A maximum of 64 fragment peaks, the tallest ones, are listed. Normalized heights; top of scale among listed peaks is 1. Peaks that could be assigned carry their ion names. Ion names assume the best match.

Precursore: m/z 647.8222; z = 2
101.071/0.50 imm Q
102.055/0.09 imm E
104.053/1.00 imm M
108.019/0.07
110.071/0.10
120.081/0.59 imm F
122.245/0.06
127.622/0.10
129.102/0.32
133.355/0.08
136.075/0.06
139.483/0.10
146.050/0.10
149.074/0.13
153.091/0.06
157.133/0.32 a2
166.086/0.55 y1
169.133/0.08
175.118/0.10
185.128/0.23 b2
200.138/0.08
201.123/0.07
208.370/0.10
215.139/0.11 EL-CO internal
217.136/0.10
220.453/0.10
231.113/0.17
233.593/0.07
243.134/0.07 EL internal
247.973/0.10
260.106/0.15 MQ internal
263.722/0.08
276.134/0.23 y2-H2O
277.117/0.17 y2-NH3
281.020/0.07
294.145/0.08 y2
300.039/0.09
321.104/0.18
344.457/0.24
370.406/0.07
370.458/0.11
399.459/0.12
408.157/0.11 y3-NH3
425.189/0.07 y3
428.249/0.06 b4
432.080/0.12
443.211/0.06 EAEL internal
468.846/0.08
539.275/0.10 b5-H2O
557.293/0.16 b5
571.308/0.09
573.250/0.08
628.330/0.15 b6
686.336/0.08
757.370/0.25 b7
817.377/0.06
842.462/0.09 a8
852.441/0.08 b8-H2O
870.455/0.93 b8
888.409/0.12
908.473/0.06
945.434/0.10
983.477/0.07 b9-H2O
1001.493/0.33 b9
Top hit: LADKEAELMQF
Match confidence: very high
Elemental formula: C57H91N13O19S
Intensity explained: 63%
Bonds covered: 8 of 10
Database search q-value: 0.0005
Protein match: Ribosome-recycling factor (frr, P0A807)
Precursor neutral mass: 1293.630 Da
Cleavage: one end was not made by the enzyme

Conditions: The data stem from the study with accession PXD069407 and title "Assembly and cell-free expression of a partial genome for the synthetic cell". Sample conditions: material: cell-free expression reaction (PURE system); time: 16 h at 37 °C; extract: tryptic digest. Digest: trypsin. Spectra were acquired on Q Exactive.